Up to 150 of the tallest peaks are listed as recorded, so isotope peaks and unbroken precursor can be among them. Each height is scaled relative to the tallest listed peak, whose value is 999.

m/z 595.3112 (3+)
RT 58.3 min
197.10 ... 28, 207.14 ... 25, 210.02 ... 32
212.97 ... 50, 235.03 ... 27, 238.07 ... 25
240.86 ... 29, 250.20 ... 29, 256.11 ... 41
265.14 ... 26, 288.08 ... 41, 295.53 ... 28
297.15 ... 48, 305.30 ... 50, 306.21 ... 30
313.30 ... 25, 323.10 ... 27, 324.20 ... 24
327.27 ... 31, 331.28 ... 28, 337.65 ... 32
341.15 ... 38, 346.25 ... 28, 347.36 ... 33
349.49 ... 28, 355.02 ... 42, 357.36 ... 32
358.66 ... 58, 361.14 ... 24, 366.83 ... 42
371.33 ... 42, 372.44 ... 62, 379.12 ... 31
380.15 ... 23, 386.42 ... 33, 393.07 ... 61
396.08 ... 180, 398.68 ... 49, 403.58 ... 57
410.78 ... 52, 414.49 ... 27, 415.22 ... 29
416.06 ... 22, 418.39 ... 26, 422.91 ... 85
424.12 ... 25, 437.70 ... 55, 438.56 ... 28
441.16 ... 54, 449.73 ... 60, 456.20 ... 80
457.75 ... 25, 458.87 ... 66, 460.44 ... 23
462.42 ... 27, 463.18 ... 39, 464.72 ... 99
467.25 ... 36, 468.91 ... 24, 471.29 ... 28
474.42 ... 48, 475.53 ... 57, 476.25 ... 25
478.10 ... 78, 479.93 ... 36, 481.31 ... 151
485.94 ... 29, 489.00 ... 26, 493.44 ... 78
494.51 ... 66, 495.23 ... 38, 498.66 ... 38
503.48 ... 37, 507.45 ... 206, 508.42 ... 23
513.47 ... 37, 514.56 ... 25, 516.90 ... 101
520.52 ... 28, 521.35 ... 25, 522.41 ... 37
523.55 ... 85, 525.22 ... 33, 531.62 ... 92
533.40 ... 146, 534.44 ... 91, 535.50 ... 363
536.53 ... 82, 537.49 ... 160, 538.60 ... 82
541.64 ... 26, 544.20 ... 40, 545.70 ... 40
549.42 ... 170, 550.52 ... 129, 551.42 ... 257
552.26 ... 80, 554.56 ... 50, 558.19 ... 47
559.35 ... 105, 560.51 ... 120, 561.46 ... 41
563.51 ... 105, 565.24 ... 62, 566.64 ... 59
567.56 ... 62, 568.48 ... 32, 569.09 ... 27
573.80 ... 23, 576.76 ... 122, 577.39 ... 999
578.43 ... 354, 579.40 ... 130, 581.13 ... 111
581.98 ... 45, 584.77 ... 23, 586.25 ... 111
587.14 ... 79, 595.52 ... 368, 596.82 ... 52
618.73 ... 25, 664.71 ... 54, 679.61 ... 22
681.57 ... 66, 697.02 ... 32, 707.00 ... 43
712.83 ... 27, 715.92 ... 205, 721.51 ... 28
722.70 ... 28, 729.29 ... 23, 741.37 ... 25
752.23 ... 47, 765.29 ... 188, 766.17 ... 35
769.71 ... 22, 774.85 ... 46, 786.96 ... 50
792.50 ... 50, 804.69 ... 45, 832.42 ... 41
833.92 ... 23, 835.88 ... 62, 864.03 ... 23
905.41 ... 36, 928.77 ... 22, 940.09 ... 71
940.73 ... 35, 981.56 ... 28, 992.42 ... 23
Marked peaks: y3 +DAR (361.14); y7^2 (422.91); y13^2 (765.29); b3 +(+42.01)-AAA (256.11); b5 +VT (456.20); b6-18 (551.42); b6-18 isotope (552.26)
Putative peptide: (+42.01)-AAAVTIEELQNQLDAR
Estimated confidence: 95%
Modifications: acetylation on the N-terminus
Elemental formula: C75H126N22O28
Precursor error: +0.3 ppm
Explained intensity: 8%
Bonds covered: 4 of 15
From protein: DUF4201 domain-containing protein (Tb11.02.0210, Q386P9)
Location: 2-17
Residues whose order the peaks leave open: A1-A3, V4-T5, I6-L9, Q10-L13, D14-R16

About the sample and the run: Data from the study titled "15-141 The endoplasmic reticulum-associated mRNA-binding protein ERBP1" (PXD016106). The sample was prepared from Trypanosoma brucei. Recorded for this sample: material: bloodstream-form cells, affinity-purified protein complexes; extract: tandem affinity purification eluate. Enzyme: trypsin. Acquisition: CID on LTQ Orbitrap. Fragment m/z values are accurate only to about 0.5.